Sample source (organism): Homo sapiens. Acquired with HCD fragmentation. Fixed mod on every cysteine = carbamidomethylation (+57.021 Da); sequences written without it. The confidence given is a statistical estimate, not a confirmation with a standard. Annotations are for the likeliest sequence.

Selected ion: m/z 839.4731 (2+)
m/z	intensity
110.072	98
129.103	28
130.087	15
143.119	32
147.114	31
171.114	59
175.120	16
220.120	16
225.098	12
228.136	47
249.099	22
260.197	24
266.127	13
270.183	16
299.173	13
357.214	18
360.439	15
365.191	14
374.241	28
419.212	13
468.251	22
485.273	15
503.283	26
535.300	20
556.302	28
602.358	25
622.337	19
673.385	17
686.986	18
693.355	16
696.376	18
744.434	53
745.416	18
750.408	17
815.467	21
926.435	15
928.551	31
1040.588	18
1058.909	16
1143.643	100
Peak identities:
y1 +K	147.11
y2 +L	260.20
y3 +N	374.24
y4 +E	503.28
y5 +V	602.36
y6 +A	673.39
y7 +A	744.43
y8 +A	815.47
y9 +L	928.55
y11 +SQ	1143.64
b2 +AV	171.11
b3 +V	270.18
b5 +QH	535.30
b6 +S	622.34
b7 +Q	750.41
y1-H2O	129.10
y1-NH3	130.09
y3-NH3	357.21
y4-H2O	485.27
y13-NH3++	696.38
y14-H2O++	745.42
a2	143.12
int. HS	225.10
int. VQ	228.14
int. QH	266.13
imm(H)	110.07
Rank 1: AVVQHSQLAAAVENLK
Chance of being right: 0.99
Modifications: none | Elemental formula: C73H124N22O23 | Calculated monoisotopic mass: 1676.9210 Da | Explained intensity: 77% | Backbone bonds with an ion: 13 of 15 | Source protein: Exocyst complex component 3 (EXOC3, O60645) | Taxon: Homo sapiens | Precursor neutral mass: 1676.932 Da | Residues the ladder does not order: A1-V2, Q4-H5